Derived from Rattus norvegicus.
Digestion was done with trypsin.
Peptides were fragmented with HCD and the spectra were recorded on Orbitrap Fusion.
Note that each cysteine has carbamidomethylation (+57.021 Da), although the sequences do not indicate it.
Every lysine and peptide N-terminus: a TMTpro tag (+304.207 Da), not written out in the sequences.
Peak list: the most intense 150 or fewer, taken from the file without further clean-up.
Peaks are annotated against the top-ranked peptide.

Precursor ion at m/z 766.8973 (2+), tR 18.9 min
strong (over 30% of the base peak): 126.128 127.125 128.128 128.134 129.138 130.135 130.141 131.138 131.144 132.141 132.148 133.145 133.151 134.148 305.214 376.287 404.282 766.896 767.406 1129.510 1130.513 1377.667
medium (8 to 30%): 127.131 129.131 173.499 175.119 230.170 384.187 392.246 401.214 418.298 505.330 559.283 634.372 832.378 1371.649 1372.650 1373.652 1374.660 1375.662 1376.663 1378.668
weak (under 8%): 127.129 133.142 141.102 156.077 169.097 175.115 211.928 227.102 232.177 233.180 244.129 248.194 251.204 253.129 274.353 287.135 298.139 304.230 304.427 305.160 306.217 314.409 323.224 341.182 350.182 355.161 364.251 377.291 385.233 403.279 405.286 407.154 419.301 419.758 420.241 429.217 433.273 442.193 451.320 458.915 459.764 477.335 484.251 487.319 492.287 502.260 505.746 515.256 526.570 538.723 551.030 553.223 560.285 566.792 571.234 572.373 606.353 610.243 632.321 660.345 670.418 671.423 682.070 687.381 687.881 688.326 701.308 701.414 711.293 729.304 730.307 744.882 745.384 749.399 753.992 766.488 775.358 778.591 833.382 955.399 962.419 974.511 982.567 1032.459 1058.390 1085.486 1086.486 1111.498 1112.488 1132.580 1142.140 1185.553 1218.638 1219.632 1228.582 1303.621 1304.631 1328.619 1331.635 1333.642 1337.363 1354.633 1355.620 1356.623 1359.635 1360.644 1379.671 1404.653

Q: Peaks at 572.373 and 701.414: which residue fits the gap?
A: The separation is 129.041, consistent with glutamate (E) at residue mass 129.043.

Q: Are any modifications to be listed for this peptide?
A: Nope.

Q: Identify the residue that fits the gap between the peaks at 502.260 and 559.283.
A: Gap: 57.023 | Match: glycine (G) | Residue mass: 57.021

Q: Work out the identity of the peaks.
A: 1129.510 = y11+; 404.282 = b1+; 766.896 = prec++; 376.287 = a1+; 133.151 = tag reporter; 134.148 = tag reporter; 128.134 = tag reporter; 131.144 = tag reporter; 130.141 = tag reporter; 128.128 = tag reporter; 129.138 = tag reporter; 131.138 = tag reporter; 305.214 = tag ion; 132.141 = tag reporter; 127.125 = tag reporter; 133.145 = tag reporter; 126.128 = tag reporter; 132.148 = tag reporter; 130.135 = tag reporter; 1130.513 = y11+ iso1; 129.131 = tag reporter; 127.131 = tag reporter; 175.119 = y1+; 559.283 = y5+; 832.378 = y8+; 384.187 = y3-NH3+; 401.214 = y3+; 405.286 = b1+ iso1; 1112.488 = y11-NH3+; 833.382 = y8+ iso1; 1111.498 = y11-H2O+; 1032.459 = y10+; 298.139 = internal-PAE; 701.414 = b4+; 227.102 = internal-PE; 974.511 = b7+; 1132.580 = b9+; 571.234 = internal-PAEGSE; 502.260 = y4+; 306.217 = tag ion iso1; 572.373 = b3+; 688.326 = y6+; 775.358 = y7+; 377.291 = a1+ iso1; 355.161 = internal-PAEG; 484.251 = y4-H2O+; 560.285 = y5+ iso1; 133.142 = tag reporter; 141.102 = internal-PA-CO; 169.097 = internal-PA; 442.193 = internal-PAEGS; 127.129 = tag reporter; 287.135 = y2-NH3+

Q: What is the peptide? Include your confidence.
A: VPAEGSEGTPER - 99%

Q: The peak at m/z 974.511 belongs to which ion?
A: Ion b7+ is the peak at m/z 974.511: the first 7 residues (VPAEGSE), charge 1+.

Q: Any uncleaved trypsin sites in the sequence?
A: Missed sites: 0.